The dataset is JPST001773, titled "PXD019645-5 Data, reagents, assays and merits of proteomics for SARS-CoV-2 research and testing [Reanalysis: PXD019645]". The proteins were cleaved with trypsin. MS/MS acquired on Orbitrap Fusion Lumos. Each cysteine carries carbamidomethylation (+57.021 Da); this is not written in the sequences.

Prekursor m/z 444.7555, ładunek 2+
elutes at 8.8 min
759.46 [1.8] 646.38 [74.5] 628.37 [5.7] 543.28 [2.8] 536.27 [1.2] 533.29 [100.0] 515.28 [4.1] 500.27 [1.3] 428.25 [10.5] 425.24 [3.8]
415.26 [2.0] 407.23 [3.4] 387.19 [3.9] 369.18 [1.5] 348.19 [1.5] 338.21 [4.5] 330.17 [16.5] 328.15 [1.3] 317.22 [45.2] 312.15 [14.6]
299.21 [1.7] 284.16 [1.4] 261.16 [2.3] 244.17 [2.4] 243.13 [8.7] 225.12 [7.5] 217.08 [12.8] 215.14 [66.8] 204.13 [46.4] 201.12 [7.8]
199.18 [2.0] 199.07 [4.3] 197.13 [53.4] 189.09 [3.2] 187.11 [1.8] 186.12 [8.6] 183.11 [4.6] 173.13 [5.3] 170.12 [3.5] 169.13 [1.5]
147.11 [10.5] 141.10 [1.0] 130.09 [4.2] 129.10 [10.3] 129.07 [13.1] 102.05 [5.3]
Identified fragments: 147.11 y1 +K, 204.13 y2 +G, 317.22 y3 +L, 533.29 y5 +SE, 646.38 y6 +L, 759.46 y7 +I, 243.13 b2 +EI, 129.10 y1-H2O, 130.09 y1-NH3, 186.12 y2-H2O, 187.11 y2-NH3, 299.21 y3-H2O, 428.25 y4-H2O, 515.28 y5-H2O, 628.37 y6-H2O, 225.12 b2-H2O, 338.21 b3-H2O, 425.24 b4-H2O, 102.05 a1, 215.14 a2, 173.13 internal LS-CO, 183.11 internal LS-H2O, 189.09 internal SE-CO, 199.07 internal SE-H2O, 201.12 internal LS, 217.08 internal SE, 312.15 internal LSE-H2O, 330.17 internal LSE, 387.19 internal SELG
Possible peptides: {"EILSELGK": 0.99}
Elemental formula: C39H69N9O14
Precursor error: +0.1 ppm
Order not shown by the fragments: S4-E5